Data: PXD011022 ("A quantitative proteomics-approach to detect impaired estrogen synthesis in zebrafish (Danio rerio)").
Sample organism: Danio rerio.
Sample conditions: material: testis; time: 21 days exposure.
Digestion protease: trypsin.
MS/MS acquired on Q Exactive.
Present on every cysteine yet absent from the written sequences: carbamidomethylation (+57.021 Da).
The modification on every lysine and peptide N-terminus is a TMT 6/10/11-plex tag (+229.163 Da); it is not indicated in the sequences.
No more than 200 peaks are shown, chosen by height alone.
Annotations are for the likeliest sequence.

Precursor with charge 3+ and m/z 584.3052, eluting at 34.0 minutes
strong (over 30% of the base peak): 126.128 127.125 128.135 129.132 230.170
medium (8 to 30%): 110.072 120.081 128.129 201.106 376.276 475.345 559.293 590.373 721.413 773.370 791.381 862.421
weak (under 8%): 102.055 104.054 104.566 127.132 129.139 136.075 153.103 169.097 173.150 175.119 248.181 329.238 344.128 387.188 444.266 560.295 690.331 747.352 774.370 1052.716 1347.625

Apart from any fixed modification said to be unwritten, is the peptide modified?
Negative.

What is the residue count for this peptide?
A total of 12 residues.

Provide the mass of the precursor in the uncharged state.
1749.894 Da, obtained as 3 × (m/z − 1.00728).

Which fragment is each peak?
{"129.13": "reporter ion", "126.13": "reporter ion", "127.13": "reporter ion", "128.14": "reporter ion", "230.17": "tag ion", "376.28": "y1", "559.29": "b3", "475.35": "y2", "791.38": "b5", "773.37": "b5-H2O", "590.37": "y3", "862.42": "b6", "128.13": "reporter ion", "721.41": "y4", "127.13": "reporter ion", "690.33": "b4", "344.13": "int(PMD)", "104.05": "Imm-M", "329.24": "b1", "774.37": "b5-H2O M+1", "560.30": "b3 M+1", "444.27": "b2", "169.10": "int(AP)", "129.14": "reporter ion"}

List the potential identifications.
VDDMTAAPMDVK
Assignment confidence: very high, 99%

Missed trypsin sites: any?
None present.

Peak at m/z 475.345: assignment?
m/z: 475.345 | Ion: y2 | Description: the last 2 residues (VK), charge 1+

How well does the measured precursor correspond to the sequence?
Theory gives m/z 584.3088; the error is then -6.2 ppm.